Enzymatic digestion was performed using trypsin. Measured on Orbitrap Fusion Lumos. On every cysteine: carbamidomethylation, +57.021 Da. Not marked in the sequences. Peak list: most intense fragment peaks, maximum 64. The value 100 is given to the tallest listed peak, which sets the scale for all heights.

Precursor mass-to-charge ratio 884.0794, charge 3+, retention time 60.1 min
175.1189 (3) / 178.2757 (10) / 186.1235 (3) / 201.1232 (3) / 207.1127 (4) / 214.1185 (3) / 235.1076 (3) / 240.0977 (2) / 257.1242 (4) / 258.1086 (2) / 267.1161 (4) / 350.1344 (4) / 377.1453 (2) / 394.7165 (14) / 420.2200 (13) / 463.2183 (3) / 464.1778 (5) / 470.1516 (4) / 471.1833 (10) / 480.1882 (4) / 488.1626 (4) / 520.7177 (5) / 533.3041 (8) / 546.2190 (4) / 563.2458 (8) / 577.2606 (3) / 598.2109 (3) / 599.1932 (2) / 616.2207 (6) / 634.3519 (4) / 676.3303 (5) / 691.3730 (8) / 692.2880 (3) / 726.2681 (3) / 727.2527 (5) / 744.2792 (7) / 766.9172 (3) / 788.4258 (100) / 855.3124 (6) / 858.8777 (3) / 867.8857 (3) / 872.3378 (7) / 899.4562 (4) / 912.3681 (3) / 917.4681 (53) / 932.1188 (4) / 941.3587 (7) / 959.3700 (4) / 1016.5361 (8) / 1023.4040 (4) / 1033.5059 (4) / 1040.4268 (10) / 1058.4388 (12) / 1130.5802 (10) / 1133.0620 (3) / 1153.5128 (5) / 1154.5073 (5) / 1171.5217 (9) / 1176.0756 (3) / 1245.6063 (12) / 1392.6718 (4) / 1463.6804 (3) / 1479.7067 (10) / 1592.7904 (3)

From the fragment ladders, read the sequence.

For precursor m/z 884.0794 and charge 3+: neutral mass 2649.216 Da.

y series | from C-terminus | start H2O + H+ (19.018):
y1 175.1189: +156.1011 = R
y 420.2200: +245.1011 = a gap that fits M + N (order open)
y 533.3041: +113.0841 = L/I
y 634.3519: +101.0478 = T
y 691.3730: +57.0211 = G
y 788.4258: +97.0528 = P
y 917.4681: +129.0423 = E
y 1016.5361: +99.0680 = V
y 1130.5802: +114.0441 = N
y 1245.6063: +115.0261 = D
y 1392.6718: +147.0655 = F
y 1479.7067: +87.0349 = S
y 1592.7904: +113.0837 = L/I
From: last y ion; to: whole peptide (MH+); difference: 1057.43 = unidentified residues

b ions read from the N-terminal end; the starting point is a proton (1.007):
b 488.1626: +487.1553 = unidentified residues
b 616.2207: +128.0581 = Q
b 744.2792: +128.0585 = Q
b 872.3378: +128.0586 = Q
b 959.3700: +87.0322 = S
b 1058.4388: +99.0688 = V
b 1171.5217: +113.0829 = L/I

What the steps support is (487.1553 Da)QQQSVLSFDNVEPGTL(245.1011 Da)R; they leave the rest open. Each L may be isoleucine.

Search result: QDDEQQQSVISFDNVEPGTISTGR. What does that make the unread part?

QDDE weighs 487.155, for the gap of 487.1553.
STG weighs 245.101, for the gap of 245.1011.
Whole peptide: calculated 2649.215 Da, measured 2649.216.

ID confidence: high
Assigned peaks: 175.1189 is y1 | 186.1235 is internal NV-CO | 201.1232 is internal IS | 207.1127 is internal SF-CO | 214.1185 is internal NV | 235.1076 is internal SF | 240.0977 is internal EQ-H2O | 257.1242 is internal QQ | 258.1086 is internal EQ | 350.1344 is internal SFD | 377.1453 is internal FDN | 394.7165 is y8++ | 420.2200 is y4 | 463.2183 is internal ISFD | 464.1778 is internal SFDN | 470.1516 is b4-H2O | 488.1626 is b4 | 533.3041 is y5 | 598.2109 is b5-H2O | 599.1932 is b5-NH3 | 616.2207 is b5 | 634.3519 is y6 | 691.3730 is y7 | 726.2681 is b6-H2O | 727.2527 is b6-NH3 | 744.2792 is b6 | 788.4258 is y8 | 855.3124 is b7-NH3 | 872.3378 is b7 | 899.4562 is y9-H2O | 917.4681 is y9 | 941.3587 is b8-H2O | 959.3700 is b8 | 1016.5361 is y10 | 1040.4268 is b9-H2O | 1058.4388 is b9 | 1130.5802 is y11 | 1153.5128 is b10-H2O | 1154.5073 is b10-H2O 13C | 1171.5217 is b10 | 1245.6063 is y12 | 1392.6718 is y13 | 1479.7067 is y14 | 1592.7904 is y15